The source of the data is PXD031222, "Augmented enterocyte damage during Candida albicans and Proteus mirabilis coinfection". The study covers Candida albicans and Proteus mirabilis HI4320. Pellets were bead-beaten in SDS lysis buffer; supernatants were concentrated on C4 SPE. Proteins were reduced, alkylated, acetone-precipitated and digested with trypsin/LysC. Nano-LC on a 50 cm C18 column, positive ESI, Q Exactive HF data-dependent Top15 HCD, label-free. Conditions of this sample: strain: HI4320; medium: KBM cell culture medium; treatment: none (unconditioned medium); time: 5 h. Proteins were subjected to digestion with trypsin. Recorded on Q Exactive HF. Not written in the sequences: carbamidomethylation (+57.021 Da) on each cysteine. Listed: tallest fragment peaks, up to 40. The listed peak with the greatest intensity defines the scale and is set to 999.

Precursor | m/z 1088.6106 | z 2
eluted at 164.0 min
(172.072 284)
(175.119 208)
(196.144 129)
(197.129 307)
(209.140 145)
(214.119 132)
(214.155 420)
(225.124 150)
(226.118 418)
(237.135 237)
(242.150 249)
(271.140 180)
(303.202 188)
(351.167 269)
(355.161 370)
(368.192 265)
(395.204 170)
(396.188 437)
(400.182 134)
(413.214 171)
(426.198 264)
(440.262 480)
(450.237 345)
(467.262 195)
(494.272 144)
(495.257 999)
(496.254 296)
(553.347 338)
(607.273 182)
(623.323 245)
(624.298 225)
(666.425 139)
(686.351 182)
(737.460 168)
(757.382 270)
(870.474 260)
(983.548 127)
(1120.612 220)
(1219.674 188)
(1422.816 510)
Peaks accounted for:
* 172.07 = int(GN)
* 209.14 = int(HV-CO)
* 214.12 = int(NV)
* 214.16 = a2
* 225.12 = b2-NH3
* 226.12 = int(PQ)
* 237.14 = int(HV)
* 242.15 = b2
* 271.14 = int(GNV)
* 303.20 = y3
* 355.16 = int(PQE)
* 395.20 = b4-H2O
* 396.19 = b4-NH3
* 400.18 = int(GNVE)
* 413.21 = b4
* 426.20 = int(PQEA)
* 440.26 = y4
* 494.27 = b5-H2O
* 495.26 = b5-NH3
* 553.35 = y5
* 623.32 = b6-H2O
* 624.30 = b6-NH3
* 666.43 = y6
* 686.35 = int(PQEAFL)
* 737.46 = y7
* 1422.82 = y13
ID: QIGNVELPQEAFLAILHVGK (0.90)
PTMs: none
Intensity explained: 69%
Order not shown by the fragments: Q1-I2, G3-N4, V5-L7, P8-L13, V18-K20